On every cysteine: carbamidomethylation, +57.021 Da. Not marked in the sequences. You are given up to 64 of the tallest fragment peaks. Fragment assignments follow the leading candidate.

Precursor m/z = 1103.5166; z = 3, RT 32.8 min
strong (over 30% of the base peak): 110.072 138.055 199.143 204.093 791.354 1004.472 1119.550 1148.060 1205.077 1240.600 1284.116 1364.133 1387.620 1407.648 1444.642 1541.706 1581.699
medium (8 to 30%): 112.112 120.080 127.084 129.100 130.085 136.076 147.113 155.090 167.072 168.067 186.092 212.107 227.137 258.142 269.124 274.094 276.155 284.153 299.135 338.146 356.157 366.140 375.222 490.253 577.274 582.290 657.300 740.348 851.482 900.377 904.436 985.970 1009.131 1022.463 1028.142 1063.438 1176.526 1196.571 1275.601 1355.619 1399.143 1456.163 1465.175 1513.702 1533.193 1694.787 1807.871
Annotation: 110.072 (immonium H), 130.085 (y1-NH3), 136.076 (immonium Y), 147.113 (y1), 199.143 (a2), 227.137 (b2), 258.142 (y2-H2O), 269.124 (internal GPN), 276.155 (y2), 299.135 (internal PNS), 356.157 (internal GPNS), 375.222 (y3), 490.253 (y4), 582.290 (b6), 740.348 (y6), 791.354 (y13^2), 904.436 (y15^2), 985.970 (y16^2), 1009.131 (y27^3), 1028.142 (y28^3), 1063.438 (y8), 1119.550 (y19^2), 1148.060 (y20^2), 1176.526 (y9), 1196.571 (b23-NH3^2), 1205.077 (b23^2), 1240.600 (y22^2), 1275.601 (y23-NH3^2), 1284.116 (y23^2), 1355.619 (y24-NH3^2), 1364.133 (y24^2), 1387.620 (y11), 1399.143 (y25-NH3^2), 1407.648 (y25^2), 1444.642 (y12), 1456.163 (y26-NH3^2), 1533.193 (y28-NH3^2), 1541.706 (y28^2), 1581.699 (y13), 1694.787 (y14), 1807.871 (y15)
Possible sequences:
1. (+26.02)-SLGPNSCSANGPGLYLIHGPNLYCYSDVEK (65%)
2. none of these (35%)

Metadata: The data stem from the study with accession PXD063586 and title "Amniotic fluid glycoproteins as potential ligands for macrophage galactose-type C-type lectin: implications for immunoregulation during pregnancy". This one is from Homo sapiens. Proteolysis: trypsin. Instrument of acquisition: Orbitrap Exploris 480.